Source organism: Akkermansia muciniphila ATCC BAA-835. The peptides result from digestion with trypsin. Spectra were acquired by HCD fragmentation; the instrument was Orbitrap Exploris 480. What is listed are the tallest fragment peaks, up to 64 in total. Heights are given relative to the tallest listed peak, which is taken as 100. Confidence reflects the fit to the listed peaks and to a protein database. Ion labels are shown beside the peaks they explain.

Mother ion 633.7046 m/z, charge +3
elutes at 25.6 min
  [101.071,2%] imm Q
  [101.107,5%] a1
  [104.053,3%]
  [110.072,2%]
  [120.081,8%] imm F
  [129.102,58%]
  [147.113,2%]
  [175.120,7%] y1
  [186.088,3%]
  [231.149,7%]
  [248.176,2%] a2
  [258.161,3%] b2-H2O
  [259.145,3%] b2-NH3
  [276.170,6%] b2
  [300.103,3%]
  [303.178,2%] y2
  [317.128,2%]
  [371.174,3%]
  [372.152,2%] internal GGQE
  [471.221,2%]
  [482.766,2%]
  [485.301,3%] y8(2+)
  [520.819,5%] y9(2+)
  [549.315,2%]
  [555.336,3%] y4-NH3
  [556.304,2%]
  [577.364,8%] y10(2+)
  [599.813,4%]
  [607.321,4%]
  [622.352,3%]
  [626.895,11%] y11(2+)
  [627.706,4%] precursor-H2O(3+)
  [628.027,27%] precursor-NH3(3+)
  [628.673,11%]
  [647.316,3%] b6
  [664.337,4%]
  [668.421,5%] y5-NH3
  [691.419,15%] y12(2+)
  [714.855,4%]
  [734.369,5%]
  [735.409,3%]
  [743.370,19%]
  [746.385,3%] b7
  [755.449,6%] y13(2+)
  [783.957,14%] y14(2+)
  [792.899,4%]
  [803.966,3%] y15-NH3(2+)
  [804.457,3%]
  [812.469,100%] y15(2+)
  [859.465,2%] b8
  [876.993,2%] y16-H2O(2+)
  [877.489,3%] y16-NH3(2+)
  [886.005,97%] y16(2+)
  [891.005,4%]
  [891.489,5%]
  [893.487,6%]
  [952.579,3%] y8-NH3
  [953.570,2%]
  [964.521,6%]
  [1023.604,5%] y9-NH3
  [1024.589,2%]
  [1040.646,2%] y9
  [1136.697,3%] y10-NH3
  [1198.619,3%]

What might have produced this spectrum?
KFGGQEVIAGNIIIRQR [0.99]
Likely co-fragmented peptide: QGMVGTESFAGTKGEFVR (3+), giving 186.088 b2; 317.128 b3; 607.321 y5; 893.487 y8; 964.521 y9; 1198.619 y11